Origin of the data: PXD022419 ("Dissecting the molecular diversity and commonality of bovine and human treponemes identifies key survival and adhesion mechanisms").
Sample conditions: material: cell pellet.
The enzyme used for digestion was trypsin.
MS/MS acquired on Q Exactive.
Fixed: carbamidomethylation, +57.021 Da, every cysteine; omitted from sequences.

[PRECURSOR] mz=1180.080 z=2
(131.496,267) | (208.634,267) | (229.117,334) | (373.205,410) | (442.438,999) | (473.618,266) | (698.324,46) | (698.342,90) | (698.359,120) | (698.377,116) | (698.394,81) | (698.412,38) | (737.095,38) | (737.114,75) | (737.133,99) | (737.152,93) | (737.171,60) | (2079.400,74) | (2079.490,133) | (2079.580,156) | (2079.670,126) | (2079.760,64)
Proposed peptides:
1. VEMAGETPVFQILDMPEVPEK (0.60)
Measured neutral mass: 2358.145 Da
Peak identities: 229.117 [b2]; 373.205 [y3]; 698.377 [y6]